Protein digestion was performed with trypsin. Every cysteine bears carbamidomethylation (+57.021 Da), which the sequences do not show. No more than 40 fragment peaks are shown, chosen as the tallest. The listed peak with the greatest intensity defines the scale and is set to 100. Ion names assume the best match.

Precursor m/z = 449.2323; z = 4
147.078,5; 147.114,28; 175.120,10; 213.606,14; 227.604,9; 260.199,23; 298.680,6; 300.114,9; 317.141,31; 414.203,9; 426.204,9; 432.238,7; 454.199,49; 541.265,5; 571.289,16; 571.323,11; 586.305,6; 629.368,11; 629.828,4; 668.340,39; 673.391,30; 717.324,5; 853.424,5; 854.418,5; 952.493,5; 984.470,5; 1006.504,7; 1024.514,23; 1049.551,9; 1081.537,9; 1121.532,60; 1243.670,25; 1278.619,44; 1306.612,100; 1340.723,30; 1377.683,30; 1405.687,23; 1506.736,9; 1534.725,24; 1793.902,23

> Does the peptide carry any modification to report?
Yes: deamidation on N9.

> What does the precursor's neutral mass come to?
1792.900 Da, calculated as (m/z − 1.00728) × 4.

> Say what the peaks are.
b11 = 1306.612, b9 = 1121.532, b3 = 454.199, a11 = 1278.619, int PGELRN(+0.98) = 668.340, b2 = 317.141, y6 = 673.391, y12 = 1340.723, a12 = 1377.683, y1 = 147.114, y11 = 1243.670, b13 = 1534.725, y2 = 260.199, b12 = 1405.687, b2-NH3 = 300.114, a3 = 426.204, a13 = 1506.736, int GQVE = 414.203, b3++ = 227.604, b8 = 1006.504

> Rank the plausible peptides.
CRHPGELRN(+0.98)GQVEIK, probable, 90%